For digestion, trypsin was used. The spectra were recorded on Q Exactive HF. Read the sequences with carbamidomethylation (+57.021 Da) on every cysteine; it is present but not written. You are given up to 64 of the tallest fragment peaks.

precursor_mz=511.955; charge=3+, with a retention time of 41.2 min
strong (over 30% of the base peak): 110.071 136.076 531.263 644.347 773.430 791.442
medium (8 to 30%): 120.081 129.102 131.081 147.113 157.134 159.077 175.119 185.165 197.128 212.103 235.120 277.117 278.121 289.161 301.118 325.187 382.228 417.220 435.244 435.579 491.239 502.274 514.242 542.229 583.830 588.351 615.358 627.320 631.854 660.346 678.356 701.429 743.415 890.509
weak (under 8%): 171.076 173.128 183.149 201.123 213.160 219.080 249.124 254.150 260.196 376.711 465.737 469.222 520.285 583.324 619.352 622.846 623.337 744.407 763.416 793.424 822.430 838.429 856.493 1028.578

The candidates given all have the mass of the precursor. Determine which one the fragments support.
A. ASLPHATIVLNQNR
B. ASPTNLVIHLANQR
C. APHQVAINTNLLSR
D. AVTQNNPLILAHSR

Which one? A, ASLPHATIVLNQNR.

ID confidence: confident
Interpreted peaks: 110.071 = immonium H; 131.081 = a2; 159.077 = b2; 173.128 = int SL-CO; 175.119 = y1; 185.165 = int IV-CO; 201.123 = int SL; 213.160 = int IV; 235.120 = int PH; 254.150 = b3-H2O; 289.161 = y2; 417.220 = y3; 514.242 = y4-NH3; 520.285 = int PHATI; 531.263 = y4; 583.324 = y10²⁺; 619.352 = int PHATIV; 622.846 = y11-H2O²⁺; 623.337 = y11-NH3²⁺; 627.320 = y5-NH3; 631.854 = y11²⁺; 644.347 = y5; 660.346 = b7-H2O; 678.356 = b7; 743.415 = y6; 773.430 = b8-H2O; 791.442 = b8; 856.493 = y7; 890.509 = b9; 1028.578 = y9